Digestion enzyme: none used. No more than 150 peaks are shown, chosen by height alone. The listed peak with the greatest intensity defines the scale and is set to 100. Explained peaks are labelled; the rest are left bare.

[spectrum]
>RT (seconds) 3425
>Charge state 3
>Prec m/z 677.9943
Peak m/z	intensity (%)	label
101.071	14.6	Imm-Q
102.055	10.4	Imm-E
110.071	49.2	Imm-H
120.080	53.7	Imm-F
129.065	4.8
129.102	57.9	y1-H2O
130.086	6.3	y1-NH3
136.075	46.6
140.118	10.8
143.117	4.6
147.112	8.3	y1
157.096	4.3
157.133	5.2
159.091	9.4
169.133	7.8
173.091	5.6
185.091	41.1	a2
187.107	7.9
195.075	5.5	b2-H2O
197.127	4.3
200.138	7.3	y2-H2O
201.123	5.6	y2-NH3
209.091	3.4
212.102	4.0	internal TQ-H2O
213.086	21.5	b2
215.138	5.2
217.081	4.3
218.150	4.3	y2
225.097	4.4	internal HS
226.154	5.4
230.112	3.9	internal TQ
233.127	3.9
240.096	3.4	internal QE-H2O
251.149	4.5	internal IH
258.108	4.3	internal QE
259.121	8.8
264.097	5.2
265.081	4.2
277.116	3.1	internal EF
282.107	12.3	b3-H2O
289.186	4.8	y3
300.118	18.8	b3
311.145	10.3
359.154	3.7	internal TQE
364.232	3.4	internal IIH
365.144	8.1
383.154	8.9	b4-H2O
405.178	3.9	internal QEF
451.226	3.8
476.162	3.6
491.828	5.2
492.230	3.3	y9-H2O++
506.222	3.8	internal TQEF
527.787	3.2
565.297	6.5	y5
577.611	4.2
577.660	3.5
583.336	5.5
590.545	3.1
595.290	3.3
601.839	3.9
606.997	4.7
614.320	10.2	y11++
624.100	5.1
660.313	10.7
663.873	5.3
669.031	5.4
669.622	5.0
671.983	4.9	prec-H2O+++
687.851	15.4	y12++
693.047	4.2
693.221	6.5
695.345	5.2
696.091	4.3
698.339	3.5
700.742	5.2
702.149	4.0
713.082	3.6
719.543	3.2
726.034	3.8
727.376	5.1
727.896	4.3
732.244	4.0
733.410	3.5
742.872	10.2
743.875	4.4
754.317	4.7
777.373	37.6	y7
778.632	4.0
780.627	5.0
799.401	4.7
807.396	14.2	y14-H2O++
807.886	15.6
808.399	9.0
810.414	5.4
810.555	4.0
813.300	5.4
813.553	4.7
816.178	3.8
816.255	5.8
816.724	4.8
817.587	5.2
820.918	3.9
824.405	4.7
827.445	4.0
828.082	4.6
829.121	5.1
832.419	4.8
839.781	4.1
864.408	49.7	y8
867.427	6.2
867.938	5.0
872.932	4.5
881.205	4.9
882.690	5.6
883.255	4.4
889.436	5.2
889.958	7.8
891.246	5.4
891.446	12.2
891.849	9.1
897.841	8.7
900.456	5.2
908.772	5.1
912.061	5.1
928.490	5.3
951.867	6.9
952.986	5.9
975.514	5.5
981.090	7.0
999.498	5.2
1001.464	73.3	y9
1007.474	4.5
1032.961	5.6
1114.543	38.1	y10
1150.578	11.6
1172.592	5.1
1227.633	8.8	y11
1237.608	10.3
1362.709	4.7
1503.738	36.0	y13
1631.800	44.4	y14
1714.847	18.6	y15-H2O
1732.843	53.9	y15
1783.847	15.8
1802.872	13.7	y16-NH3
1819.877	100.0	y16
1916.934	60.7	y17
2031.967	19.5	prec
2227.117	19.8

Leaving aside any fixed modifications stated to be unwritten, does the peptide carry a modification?
No, none to report.

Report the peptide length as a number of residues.
Peptide length = 18 residues.

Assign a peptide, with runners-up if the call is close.
DPSTQEFIIHSPDFEAAK (99%)

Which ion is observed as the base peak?
The signal at m/z 1819.877 is annotated y16: the last 16 residues (STQEFIIHSPDFEAAK), charge 1+.